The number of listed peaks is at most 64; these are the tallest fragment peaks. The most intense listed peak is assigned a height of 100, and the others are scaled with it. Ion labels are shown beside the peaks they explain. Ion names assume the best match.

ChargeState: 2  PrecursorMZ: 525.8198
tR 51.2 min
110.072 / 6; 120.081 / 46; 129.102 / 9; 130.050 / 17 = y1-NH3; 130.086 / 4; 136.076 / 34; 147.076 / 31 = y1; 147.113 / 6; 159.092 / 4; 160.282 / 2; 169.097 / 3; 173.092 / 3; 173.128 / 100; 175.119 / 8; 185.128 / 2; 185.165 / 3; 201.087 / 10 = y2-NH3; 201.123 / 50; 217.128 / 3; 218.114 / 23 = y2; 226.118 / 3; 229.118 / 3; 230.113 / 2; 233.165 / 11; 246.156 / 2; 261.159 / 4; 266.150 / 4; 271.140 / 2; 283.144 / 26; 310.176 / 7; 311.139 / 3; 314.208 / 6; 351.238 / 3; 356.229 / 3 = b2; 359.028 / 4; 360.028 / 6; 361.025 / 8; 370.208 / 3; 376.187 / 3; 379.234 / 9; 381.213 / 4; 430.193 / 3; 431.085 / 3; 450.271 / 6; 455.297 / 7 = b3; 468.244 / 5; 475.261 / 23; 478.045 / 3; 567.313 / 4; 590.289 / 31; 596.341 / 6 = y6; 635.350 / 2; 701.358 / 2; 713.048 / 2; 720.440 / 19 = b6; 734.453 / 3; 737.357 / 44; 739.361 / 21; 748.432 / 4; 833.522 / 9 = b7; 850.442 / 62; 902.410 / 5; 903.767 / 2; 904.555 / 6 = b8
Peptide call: LK[GG]VPPAIAQ, 99%
Modified residues: a diglycine remnant of ubiquitin on K2 | Formula: C48H83N13O13 | Bonds covered: 5 of 8 | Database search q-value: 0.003 | Organism: Phaffia rhodozyma | Neutral mass: 1049.625 Da | Termini: one end was not made by the enzyme

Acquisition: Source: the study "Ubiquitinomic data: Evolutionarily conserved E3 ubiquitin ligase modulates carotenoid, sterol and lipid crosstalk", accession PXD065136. The origin of the sample is Phaffia rhodozyma. Conditions of this sample: strain: CBS 6938; genotype: wild type; material: cells; time: 12 h culture; extract: K-ε-GG ubiquitin remnant peptide enrichment. For digestion, trypsin was used. Instrument used: Q Exactive HF-X. Fragmentation used: HCD.